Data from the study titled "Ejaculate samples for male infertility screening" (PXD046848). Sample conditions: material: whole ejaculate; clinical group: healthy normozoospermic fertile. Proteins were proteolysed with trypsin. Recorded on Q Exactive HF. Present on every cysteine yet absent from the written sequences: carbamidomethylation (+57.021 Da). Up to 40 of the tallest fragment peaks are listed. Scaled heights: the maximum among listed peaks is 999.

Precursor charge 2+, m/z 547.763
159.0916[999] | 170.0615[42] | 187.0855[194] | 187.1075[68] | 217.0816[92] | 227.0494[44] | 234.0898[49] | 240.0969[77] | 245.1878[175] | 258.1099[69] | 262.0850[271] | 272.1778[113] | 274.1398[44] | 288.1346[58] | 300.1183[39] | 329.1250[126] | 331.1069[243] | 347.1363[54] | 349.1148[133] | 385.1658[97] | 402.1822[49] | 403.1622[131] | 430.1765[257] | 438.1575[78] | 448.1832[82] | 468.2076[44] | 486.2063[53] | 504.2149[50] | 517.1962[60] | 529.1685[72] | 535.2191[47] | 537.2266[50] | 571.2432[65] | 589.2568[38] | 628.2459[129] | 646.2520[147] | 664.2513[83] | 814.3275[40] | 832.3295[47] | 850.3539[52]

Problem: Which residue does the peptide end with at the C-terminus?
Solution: Leucine or isoleucine (L/I).

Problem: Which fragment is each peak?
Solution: 245.1878 [y_2]; 262.0850 [b_2]; 349.1148 [b_3]; 448.1832 [b_4]; 535.2191 [b_5]; 664.2513 [b_6]; 850.3539 [b_7]; 331.1069 [b_3-H2O]; 430.1765 [b_4-H2O]; 646.2520 [b_6-H2O]; 832.3295 [b_7-H2O]; 234.0898 [a_2]; 187.1075 [internal SV]; 217.0816 [internal SE]; 274.1398 [internal SVS]; 329.1250 [internal CSV-H2O]; 347.1363 [internal CSV]; 403.1622 [internal SEW]; 159.0916 [W immonium]

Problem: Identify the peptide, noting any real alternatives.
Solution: TCSVSEWII
How sure: 99%

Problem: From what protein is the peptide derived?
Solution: Beta-microseminoprotein (MSMB, P08118), residues 106 to 114.